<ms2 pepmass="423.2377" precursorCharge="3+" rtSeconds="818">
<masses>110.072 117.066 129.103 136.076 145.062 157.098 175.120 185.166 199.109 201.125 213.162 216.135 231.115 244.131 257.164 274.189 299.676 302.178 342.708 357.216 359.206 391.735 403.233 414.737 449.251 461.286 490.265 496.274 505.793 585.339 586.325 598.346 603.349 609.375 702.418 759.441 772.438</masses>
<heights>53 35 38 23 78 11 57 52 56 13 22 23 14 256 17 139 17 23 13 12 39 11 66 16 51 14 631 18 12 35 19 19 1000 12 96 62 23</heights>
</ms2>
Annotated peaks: y1 175.12, y3 359.21, b5 609.38, b6 772.44, immonium H 110.07, immonium Y 136.08
Possible peptides:
* RIPELYHPSR (prob. 90%)
Molecular formula: C57H90N18O15; Monoisotopic mass: 1266.6833 Da; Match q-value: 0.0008; From protein: DNA polymerase I (polA, A0A8S0WPX1); Observed mass: 1266.691 Da; Order not fixed by the main ion series: R1-L5, P8-S9
Looks chimeric with: SGVLSEVR [z=2] - b2 145.06, b3 244.13, y2 274.19, b4 357.22, y3 403.23, y4 490.27, y5 603.35, y6 702.42, y7 759.44

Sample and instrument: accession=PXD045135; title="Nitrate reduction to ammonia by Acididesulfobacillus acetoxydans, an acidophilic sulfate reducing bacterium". Source organism: Acididesulfobacillus acetoxydans. enzyme=trypsin. Fragmentation was carried out by HCD, with Orbitrap Exploris 480 as the instrument.